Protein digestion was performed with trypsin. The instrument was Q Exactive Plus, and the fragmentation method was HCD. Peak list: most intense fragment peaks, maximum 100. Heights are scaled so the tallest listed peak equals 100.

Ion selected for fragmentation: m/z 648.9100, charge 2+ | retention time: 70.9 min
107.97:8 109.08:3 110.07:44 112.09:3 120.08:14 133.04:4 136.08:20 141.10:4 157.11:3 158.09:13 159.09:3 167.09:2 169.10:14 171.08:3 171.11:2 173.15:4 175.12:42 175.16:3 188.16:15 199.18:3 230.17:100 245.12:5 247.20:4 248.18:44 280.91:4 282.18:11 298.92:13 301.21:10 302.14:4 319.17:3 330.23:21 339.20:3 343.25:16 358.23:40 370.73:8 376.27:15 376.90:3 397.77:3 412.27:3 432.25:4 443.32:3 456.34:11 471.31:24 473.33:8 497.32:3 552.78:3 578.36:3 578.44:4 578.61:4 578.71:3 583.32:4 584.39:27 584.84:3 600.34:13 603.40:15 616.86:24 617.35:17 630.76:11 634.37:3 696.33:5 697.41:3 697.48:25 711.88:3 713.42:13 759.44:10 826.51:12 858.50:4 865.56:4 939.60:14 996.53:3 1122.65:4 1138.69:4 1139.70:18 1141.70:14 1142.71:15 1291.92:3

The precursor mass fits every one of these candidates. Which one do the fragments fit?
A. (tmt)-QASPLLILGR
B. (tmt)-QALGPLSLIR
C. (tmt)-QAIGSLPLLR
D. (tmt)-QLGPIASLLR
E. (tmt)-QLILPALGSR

(tmt)-QLILPALGSR, listed as E. b and y ions with a match: 3 for A, 4 for B, 3 for C, 5 for D and 12 for E.

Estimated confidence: 0.99
Identified fragments: Imm-R-NH3 112.09, y1-H2O+ 157.11, y1-NH3+ 158.09, y1+ 175.12, intact tag 230.17, y2-NH3+ 245.12, internal-LPA 282.18, y3-NH3+ 302.14, y3+ 319.17, a1+ 330.23, internal-PALG 339.20, b1+ 358.23, y4+ 432.25, a2+ 443.32, b2+ 471.31, y6-NH3+ 583.32, b3+ 584.39, y6+ 600.34, b4+ 697.48, y7+ 713.42, y8+ 826.51, b6+ 865.56, y9+ 939.60